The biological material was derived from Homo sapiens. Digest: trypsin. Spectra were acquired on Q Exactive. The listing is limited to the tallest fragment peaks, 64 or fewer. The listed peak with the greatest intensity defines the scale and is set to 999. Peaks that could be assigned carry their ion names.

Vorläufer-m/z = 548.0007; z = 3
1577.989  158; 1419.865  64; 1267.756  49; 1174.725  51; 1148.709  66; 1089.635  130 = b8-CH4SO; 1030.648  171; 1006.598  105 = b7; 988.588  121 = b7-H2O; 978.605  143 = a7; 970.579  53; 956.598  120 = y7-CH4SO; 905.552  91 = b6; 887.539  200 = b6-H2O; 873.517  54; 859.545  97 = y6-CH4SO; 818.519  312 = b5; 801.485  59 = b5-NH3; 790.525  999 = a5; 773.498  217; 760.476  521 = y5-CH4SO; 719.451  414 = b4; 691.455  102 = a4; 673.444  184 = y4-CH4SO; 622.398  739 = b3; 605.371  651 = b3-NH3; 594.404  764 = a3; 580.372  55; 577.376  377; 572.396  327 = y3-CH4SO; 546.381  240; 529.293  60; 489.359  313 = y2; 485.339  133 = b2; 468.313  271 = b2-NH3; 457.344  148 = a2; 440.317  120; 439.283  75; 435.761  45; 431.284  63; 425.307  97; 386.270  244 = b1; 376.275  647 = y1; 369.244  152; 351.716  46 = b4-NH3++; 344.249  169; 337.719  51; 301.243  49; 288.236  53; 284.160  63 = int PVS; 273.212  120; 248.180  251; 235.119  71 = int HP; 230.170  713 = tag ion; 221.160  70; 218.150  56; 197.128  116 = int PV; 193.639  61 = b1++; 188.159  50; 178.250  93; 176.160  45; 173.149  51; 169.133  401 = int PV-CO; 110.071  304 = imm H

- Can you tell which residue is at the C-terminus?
  Lysine, written K.

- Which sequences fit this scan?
  (+229.16)-RVHPVSTM(+15.99)IK(+229.16)
Confidence: confident
Close rivals: none

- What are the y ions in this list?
  y1 and y2.

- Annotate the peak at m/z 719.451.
  The signal at m/z 719.451 is annotated b4: the first 4 residues (RVHP), charge 1+.

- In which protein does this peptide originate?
  L-lactate dehydrogenase A chain (LDHA, P00338), residues 269 to 278.